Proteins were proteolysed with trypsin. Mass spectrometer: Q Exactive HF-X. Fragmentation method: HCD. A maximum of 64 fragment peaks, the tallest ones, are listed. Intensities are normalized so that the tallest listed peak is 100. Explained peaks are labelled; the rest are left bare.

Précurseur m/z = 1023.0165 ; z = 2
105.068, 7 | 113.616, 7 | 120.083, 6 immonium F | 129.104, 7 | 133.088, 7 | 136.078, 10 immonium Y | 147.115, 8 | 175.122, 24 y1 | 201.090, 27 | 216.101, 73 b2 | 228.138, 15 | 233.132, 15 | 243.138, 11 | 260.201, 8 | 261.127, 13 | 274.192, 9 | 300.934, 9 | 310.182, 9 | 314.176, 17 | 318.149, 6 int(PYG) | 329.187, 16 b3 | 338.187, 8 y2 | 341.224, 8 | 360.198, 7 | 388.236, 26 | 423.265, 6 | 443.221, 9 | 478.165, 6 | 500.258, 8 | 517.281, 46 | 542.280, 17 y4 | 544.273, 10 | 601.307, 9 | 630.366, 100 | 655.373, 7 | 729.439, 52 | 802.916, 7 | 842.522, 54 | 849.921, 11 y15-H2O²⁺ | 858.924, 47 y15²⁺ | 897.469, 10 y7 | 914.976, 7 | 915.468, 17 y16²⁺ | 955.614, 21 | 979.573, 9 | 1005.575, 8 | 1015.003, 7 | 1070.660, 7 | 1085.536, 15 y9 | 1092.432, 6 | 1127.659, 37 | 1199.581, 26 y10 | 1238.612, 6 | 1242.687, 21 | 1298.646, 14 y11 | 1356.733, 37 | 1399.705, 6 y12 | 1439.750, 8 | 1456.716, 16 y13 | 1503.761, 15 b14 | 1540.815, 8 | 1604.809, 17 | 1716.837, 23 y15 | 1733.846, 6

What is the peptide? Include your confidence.
SQLPYGTVNGMNQLGFYR [high]

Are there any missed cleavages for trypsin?
There are none.